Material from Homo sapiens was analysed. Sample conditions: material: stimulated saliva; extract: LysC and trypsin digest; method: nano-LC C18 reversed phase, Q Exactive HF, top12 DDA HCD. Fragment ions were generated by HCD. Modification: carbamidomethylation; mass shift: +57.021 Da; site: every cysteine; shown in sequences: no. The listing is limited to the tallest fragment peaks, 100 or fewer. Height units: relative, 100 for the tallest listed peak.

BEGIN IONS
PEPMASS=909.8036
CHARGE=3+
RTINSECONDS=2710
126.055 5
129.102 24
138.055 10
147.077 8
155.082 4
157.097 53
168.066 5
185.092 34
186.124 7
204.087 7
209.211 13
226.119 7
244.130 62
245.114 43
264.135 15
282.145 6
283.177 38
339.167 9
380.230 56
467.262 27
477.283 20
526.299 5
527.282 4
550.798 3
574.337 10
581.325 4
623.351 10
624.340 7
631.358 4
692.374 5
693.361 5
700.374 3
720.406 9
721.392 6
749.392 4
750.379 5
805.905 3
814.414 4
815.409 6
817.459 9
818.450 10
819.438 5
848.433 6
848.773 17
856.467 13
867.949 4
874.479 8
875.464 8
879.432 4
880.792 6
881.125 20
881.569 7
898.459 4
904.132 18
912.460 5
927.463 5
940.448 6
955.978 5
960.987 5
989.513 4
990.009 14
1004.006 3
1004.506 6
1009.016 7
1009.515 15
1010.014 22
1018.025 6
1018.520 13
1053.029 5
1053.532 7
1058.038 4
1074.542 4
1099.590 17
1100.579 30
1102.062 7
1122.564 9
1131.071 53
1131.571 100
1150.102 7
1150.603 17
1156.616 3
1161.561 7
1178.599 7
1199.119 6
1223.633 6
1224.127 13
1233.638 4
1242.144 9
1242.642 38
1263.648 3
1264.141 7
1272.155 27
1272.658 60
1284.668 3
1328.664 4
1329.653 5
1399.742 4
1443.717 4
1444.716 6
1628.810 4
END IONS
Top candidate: SPPGKPQGPPQQEGNKPQ(deam)GPPPPGKPQ
Confidence: moderate
Next best: SPPGKPQGPPQQEGN(deam)KPQGPPPPGKPQ [very weak]
Positional isomers that this scan does not fully resolve.
Taxon: Homo sapiens
Annotated peaks under the best match: 1131.571 y22++ isotope, 244.130 y2, 1272.658 y25++ isotope, 380.230 int PPGK, 1131.071 y22++, 157.097 a2, 283.177 int PGK, 1242.642 b25++, 185.092 b2, 1100.579 y11, 1272.155 y25++, 467.262 b5, 1010.014 y20-NH3++, 477.283 int PPGKP, 904.132 precursor-NH3+++, 1009.515 y20-H2O++, 264.135 b3-H2O, 990.009 y19++, 1018.520 y20++, 1224.127 y24++ isotope, 623.351 y6, 574.337 int PPPPGK, 1122.564 y22-NH3++, 339.167 b4, 720.406 y7, 817.459 y8, 147.077 y1, 874.479 y9, 1053.532 b21++ isotope, 1264.141 y25-NH3++ isotope, 1178.599 b24++, 226.119 y2-H2O, 186.124 int GK, 282.145 b3, 1223.633 y24++, 880.792 y26+++, 1004.506 b20++, 955.978 b19++, 692.374 b7, 927.463 b18++, 526.299 y5, 1053.029 b21++, 155.082 int PG, 749.392 b8, 1233.638 b25-H2O++, 814.414 b16++, 1399.742 y14, 1328.664 b13, 527.282 b11-H2O++, 805.905 b16-NH3++, 1263.648 y25-NH3++, 700.374 y14++, 550.798 y11++